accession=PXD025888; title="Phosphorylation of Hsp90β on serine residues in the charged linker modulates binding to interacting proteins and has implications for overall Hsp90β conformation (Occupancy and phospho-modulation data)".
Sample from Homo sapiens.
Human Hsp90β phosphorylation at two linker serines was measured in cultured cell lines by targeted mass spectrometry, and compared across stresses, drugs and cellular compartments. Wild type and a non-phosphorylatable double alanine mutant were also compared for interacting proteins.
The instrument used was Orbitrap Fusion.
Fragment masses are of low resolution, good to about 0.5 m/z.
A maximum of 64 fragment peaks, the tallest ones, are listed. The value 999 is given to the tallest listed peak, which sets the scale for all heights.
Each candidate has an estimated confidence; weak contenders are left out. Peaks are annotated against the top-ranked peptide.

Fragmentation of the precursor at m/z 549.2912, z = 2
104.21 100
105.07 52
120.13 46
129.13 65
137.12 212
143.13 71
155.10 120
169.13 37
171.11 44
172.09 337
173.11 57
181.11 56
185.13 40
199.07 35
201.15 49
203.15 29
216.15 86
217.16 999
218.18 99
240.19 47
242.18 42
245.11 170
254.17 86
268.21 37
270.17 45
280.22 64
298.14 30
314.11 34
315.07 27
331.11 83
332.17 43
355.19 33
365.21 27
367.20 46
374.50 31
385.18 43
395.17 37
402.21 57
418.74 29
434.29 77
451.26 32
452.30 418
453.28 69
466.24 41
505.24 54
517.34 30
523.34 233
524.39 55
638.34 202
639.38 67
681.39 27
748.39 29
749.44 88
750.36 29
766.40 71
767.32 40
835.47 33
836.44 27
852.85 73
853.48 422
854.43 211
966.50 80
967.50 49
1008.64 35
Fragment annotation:
- 155.10: y(1)
- 254.17: y(2)
- 355.19: y(3)
- 452.30: y(4)
- 523.34: y(5)
- 638.34: y(6)
- 766.40: y(7)
- 853.48: y(8)
- 966.50: y(9)
- 245.11: b(2)
- 332.17: b(3)
- 137.12: y(1)-18
- 434.29: y(4)-18
- 505.24: y(5)-18
- 748.39: y(7)-18
- 749.44: y(7)-17
- 835.47: y(8)-18
- 314.11: b(3)-18
- 217.16: a(2)
- 453.28: y(4) M+1
- 524.39: y(5) M+1
- 639.38: y(6) M+1
- 750.36: y(7)-17 M+1
- 767.32: y(7) M+1
- 854.43: y(8) M+1
- 967.50: y(9) M+1
Matches: {"MLSQDAPTVK(+8)": "99%"}
Modifications: a heavy SILAC label on K10; Molecular formula: C40[13C]6H80N10[15N]2O16S; Calculated monoisotopic mass: 1096.5678 Da; Precursor error: +0.0 ppm; Protein: Nibrin (NBN, O60934); Taxon: Homo sapiens; Precursor neutral mass: 1096.568 Da